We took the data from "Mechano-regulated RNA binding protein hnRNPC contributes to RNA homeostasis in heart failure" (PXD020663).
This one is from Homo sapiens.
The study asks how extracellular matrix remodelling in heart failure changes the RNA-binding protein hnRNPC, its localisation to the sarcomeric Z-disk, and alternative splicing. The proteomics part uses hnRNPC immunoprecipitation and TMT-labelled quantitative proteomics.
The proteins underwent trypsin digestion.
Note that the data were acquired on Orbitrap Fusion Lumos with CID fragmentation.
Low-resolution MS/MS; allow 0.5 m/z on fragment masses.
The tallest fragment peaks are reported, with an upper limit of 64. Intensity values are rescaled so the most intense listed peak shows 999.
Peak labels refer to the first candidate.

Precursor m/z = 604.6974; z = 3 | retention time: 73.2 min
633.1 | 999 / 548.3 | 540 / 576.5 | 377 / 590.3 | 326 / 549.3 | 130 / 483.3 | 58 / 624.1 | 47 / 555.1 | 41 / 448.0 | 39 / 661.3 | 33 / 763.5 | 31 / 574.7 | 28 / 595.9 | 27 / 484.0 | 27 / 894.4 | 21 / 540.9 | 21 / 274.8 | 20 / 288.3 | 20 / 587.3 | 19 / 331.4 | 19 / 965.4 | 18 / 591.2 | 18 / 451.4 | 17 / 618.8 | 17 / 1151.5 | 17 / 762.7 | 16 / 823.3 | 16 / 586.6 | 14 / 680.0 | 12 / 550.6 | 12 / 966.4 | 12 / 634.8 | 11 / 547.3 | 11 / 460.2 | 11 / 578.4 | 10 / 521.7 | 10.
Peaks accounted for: 548.3 = y2 | 274.8 = y2++ | 661.3 = y3 | 894.4 = b5 | 448.0 = b5++ | 483.3 = b6++ | 540.9 = b7++ | 1151.5 = b8 | 576.5 = b8++ | 633.1 = b9++ | 549.3 = y2 13C
Match: (+304.21)-YEILAAN(+0.98)AIPK(+304.21) - 0.98
Formula: C72[13C]14H140N14[15N]4O23
Theoretical neutral mass: 1811.0690 Da
Precursor error: +0.8 ppm
Intensity explained: 74%
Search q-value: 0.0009
Source protein: Myosin-11 (MYH11, P35749)
Residues: 728-738
Protein's organism: Homo sapiens